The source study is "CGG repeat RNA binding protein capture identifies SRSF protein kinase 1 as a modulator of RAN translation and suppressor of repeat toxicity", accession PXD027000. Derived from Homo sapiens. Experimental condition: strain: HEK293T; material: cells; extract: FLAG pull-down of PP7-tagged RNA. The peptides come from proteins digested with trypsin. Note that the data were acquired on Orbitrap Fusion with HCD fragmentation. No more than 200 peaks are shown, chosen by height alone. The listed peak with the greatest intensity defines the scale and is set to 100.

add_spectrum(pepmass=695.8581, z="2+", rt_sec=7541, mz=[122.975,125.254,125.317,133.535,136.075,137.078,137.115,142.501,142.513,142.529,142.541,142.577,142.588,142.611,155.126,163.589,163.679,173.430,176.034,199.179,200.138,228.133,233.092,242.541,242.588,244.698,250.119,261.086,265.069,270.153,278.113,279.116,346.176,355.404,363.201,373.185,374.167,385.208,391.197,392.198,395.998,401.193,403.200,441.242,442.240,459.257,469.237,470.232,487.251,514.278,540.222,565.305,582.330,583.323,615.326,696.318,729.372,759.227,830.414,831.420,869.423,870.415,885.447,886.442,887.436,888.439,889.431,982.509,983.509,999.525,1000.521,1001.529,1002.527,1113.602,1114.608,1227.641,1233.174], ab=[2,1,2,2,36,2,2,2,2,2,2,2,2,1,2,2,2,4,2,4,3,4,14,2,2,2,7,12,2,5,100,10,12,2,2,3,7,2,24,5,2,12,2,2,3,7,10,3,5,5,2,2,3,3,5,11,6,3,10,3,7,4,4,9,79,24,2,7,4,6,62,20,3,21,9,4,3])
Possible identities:
1) YNILGTNTIMDK[Label:13C(6)15N(2)] (confidence 0.99)
Formula: C54[13C]6H99N13[15N]2O20S; Backbone bonds with an ion: 11 of 11; Protein: Heterogeneous nuclear ribonucleoprotein U (HNRNPU, Q00839); Residues: 525-536
Matched peaks:
mz,ion
136.075,imm Y
137.078,imm Y M+1
137.115,y1-H2O
155.126,y1
200.138,internal NI-CO
228.133,internal NI
250.119,a2
261.086,b2-NH3
270.153,y2
278.113,b2
279.116,b2 M+1
346.176,internal TIM
363.201,a3
373.185,b3-H2O
374.167,b3-NH3
391.197,b3
392.198,b3 M+1
401.193,y3
487.251,b4-NH3
514.278,y4
615.326,y5
729.372,y6
830.414,y7
831.420,y7 M+1
869.423,y8-H2O
870.415,y8-NH3
887.436,y8
888.439,y8 M+1
982.509,y9-H2O
983.509,y9-H2O M+1
1000.521,y9
1001.529,y9 M+1
1002.527,y9 M+2
1113.602,y10
1114.608,y10 M+1
1227.641,y11